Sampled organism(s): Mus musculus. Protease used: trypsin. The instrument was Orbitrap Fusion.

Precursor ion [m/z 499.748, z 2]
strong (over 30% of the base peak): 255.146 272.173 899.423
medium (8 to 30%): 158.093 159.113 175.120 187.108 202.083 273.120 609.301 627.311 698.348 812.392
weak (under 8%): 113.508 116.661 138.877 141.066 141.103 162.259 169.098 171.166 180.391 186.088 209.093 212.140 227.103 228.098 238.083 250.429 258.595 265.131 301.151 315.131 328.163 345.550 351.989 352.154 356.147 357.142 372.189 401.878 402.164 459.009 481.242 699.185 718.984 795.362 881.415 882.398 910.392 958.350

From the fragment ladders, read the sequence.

Charge 2+ and m/z 499.748 put the neutral mass of the precursor at 997.481 Da.

Reading from the C-terminal end, the y series starts at water plus a proton (19.018):
y1 175.120: +156.102 = R
y2 272.173: +97.053 = P
y? 627.311: +355.138 = a gap, left open
y? 698.348: +71.037 = A
y? 812.392: +114.044 = N
y? 899.423: +87.031 = S
Delta (MH+ - last y): 99.07 = V

b ladder, starting at 1.007 for a proton, read from the N-terminus:
b2 187.108: +186.101 = a mass that would fit S + V
b3 301.151: +114.043 = N
b4 372.189: +71.038 = A

Putting the steps together: VSNA[gap 355.138]PR. This is not a full sequence.

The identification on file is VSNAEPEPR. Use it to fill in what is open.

EPE weighs 355.138, for the gap of 355.138.
Peptide mass: 997.483 Da (calculated).

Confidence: almost certain, 99%
Matched peaks: {"y1": 175.12, "y2": 272.17, "y5": 627.31, "y6": 698.35, "y7": 812.39, "y8": 899.42, "b2": 187.11, "b3": 301.15, "b4": 372.19, "y1-NH3": 158.09, "y2-NH3": 255.15, "y4-NH3": 481.24, "y5-H2O": 609.30, "y7-NH3": 795.36, "y8-H2O": 881.42, "y8-NH3": 882.40, "b2-H2O": 169.10, "a2": 159.11, "int. NA": 186.09, "int. SN": 202.08, "int. EP-H2O": 209.09, "int. EP": 227.10, "int. SNA": 273.12, "int. NAE": 315.13, "int. EPE": 356.15, "int. SNAE": 402.16}